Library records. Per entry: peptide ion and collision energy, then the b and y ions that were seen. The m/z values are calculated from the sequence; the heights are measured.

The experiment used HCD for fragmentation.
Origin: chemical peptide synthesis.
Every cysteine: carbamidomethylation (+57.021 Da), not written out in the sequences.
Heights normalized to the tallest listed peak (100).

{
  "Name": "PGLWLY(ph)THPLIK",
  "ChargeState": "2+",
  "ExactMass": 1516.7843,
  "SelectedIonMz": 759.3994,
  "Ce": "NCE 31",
  "mass_to_charge": [147.113, 155.081, 260.197, 268.166, 373.281, 454.245, 470.334, 524.736, 532.781, 567.329, 573.263, 607.393, 625.820, 629.805, 682.362, 686.347, 708.440, 710.873, 810.359, 911.406, 951.470, 1048.465, 1064.554, 1250.633, 1258.602, 1363.717, 1420.739],
  "y": [16, 74, 28, 92, 7, 34, 94, 18, 6, 21, 8, 14, 32, 46, 11, 20, 18, 9, 11, 3, 68, 38, 100, 75, 8, 6, 9],
  "ion": ["y1", "b2", "y2", "b3", "y3", "b4", "y4", "b8^2+", "y8^2+", "b5", "b9^2+", "y5", "y9^2+", "b10^2+", "y10^2+", "b11^2+", "y6", "y11^2+", "b6", "b7", "y7", "b8", "y8", "y9", "b10", "y10", "y11"]
}

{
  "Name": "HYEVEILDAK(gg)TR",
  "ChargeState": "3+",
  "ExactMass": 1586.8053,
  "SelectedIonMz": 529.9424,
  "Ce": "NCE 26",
  "mass_to_charge": [175.119, 259.656, 276.167, 295.174, 301.130, 329.645, 352.688, 386.187, 409.230, 430.172, 442.729, 465.772, 500.243, 518.305, 529.241, 589.342, 644.349, 658.283, 704.369, 771.367, 817.453, 884.451, 930.537, 999.478, 1070.515],
  "y": [4, 1, 11, 8, 4, 3, 8, 6, 19, 3, 5, 4, 1, 19, 6, 30, 1, 66, 100, 77, 31, 7, 3, 5, 2],
  "ion": ["y1", "y3^2+", "y2", "y4^2+", "b2", "b5^2+", "y5^2+", "b6^2+", "y6^2+", "b3", "b7^2+", "y7^2+", "b8^2+", "y3", "b4", "y4", "y10^2+", "b5", "y5", "b6", "y6", "b7", "y7", "b8", "b9"]
}

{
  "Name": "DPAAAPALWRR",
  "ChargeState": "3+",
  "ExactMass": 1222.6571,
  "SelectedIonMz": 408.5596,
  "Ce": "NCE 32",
  "mass_to_charge": [175.119, 213.087, 284.124, 315.695, 351.214, 355.161, 399.740, 435.259, 470.777, 506.296, 517.299, 554.822, 630.383, 701.421, 798.473],
  "y": [20, 15, 9, 2, 2, 2, 75, 36, 61, 100, 4, 3, 2, 2, 5],
  "ion": ["y1", "b2", "b3", "y4^2+", "y5^2+", "b4", "y6^2+", "y7^2+", "y8^2+", "y9^2+", "y3", "y10^2+", "y4", "y5", "y6"]
}

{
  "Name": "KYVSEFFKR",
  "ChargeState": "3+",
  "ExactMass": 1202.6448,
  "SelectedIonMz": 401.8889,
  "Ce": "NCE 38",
  "mass_to_charge": [175.119, 225.645, 292.166, 299.179, 303.214, 363.700, 391.234, 407.216, 450.282, 456.751, 478.266, 597.351, 607.309, 726.393, 813.425, 912.494],
  "y": [74, 4, 3, 8, 36, 2, 5, 8, 65, 2, 4, 56, 5, 20, 100, 15],
  "ion": ["y1", "y3^2+", "b2", "y4^2+", "y2", "y5^2+", "b3", "y6^2+", "y3", "y7^2+", "b4", "y4", "b5", "y5", "y6", "y7"]
}

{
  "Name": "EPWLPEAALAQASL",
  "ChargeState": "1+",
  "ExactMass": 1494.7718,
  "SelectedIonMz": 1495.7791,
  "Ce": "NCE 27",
  "mass_to_charge": [227.103, 413.182, 418.230, 489.267, 526.266, 602.351, 623.319, 673.388, 744.425, 823.398, 894.436, 970.520, 1007.520, 1078.557, 1083.604, 1206.615, 1269.684, 1277.652, 1364.684, 1366.737],
  "y": [6, 6, 3, 3, 17, 5, 8, 5, 5, 17, 34, 100, 46, 47, 14, 30, 4, 36, 10, 3],
  "ion": ["b2", "b3", "y4", "y5", "b4", "y6", "b5", "y7", "y8", "b7", "b8", "y10", "b9", "b10", "y11", "b11", "y12", "b12", "b13", "y13"]
}

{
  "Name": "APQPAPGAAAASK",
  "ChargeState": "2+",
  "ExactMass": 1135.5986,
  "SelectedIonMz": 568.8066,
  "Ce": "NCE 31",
  "mass_to_charge": [147.113, 169.097, 234.145, 297.156, 305.182, 336.687, 372.206, 376.219, 394.208, 420.732, 447.256, 465.246, 484.762, 518.293, 533.288, 575.315, 672.367, 743.405, 832.431, 840.457, 968.516],
  "y": [2, 13, 4, 16, 3, 21, 4, 4, 4, 5, 4, 6, 2, 2, 10, 3, 39, 8, 1, 100, 6],
  "ion": ["y1", "b2", "y2", "b3", "y3", "y8^2+", "y9^2+", "y4", "b4", "y10^2+", "y5", "b5", "y11^2+", "y6", "y12^2+", "y7", "y8", "y9", "b10", "y10", "y11"]
}

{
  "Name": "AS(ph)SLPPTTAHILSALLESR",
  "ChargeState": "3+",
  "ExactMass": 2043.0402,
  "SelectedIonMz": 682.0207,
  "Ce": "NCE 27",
  "mass_to_charge": [262.151, 439.159, 504.278, 617.362, 688.399, 706.399, 754.925, 775.431, 803.452, 859.994, 888.515, 903.510, 1001.599],
  "y": [1, 2, 1, 1, 1, 1, 10, 4, 100, 3, 4, 2, 2],
  "ion": ["y2", "b4", "y4", "y5", "y6", "y13^2+", "y14^2+", "y7", "y15^2+", "y16^2+", "y8", "y17^2+", "y9"]
}

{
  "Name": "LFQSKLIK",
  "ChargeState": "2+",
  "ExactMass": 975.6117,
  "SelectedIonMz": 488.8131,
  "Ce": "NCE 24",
  "mass_to_charge": [147.113, 260.197, 261.160, 358.737, 373.281, 389.218, 432.271, 501.376, 588.408, 604.345, 716.466, 830.513, 863.535],
  "y": [20, 6, 36, 12, 4, 9, 50, 4, 31, 5, 100, 20, 23],
  "ion": ["y1", "y2", "b2", "y6^2+", "y3", "b3", "y7^2+", "y4", "y5", "b5", "y6", "b7", "y7"]
}

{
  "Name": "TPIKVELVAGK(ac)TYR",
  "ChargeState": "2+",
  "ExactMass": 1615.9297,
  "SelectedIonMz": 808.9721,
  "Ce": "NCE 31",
  "mass_to_charge": [175.119, 199.108, 312.192, 338.182, 440.287, 539.355, 653.380, 666.357, 668.398, 737.394, 758.448, 781.482, 836.462, 880.550, 949.547, 1078.589, 1177.658, 1305.753, 1418.837],
  "y": [4, 14, 24, 4, 18, 17, 25, 22, 11, 43, 11, 4, 41, 10, 33, 100, 91, 32, 11],
  "ion": ["y1", "b2", "b3", "y2", "b4", "b5", "y11^2+", "y5", "b6", "y6", "y13^2+", "b7", "y7", "b8", "y8", "y9", "y10", "y11", "y12"]
}